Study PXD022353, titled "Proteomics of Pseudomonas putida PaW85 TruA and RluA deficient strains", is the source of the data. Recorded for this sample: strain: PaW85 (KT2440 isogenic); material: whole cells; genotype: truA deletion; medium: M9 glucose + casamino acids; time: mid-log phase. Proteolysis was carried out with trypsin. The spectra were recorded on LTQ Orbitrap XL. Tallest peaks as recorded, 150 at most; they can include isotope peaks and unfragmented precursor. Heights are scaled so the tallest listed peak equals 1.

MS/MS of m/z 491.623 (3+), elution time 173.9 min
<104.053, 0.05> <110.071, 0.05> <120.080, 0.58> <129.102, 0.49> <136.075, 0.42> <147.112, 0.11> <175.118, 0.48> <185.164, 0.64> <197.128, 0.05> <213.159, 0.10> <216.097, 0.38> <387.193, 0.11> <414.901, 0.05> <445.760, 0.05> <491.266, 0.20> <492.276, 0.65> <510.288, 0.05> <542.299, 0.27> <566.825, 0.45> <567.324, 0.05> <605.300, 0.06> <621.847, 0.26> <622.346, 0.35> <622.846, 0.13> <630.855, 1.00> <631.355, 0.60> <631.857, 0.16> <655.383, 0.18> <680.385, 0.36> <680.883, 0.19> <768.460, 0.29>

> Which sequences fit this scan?
IVQLEFAELVRR (99%)

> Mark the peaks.
175.118 y_1+
445.760 y_7++
510.288 y_8++
566.825 y_9++
630.855 y_10++
680.385 y_11++
213.159 b_2+
655.383 y_5-NH3+
621.847 y_10-H2O++
622.346 y_10-NH3++
185.164 a_2+
120.080 imm. F
567.324 y_9++ isotope
622.846 y_10-NH3++ isotope
631.355 y_10++ isotope
631.857 y_10++ 2nd isotope
680.883 y_11++ isotope

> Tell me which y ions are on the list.
y1, y7, y8, y9, y10 and y11.

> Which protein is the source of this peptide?
tRNA (guanine-N(7)-)-methyltransferase (trmB, Q88CS7), residues 157 to 168.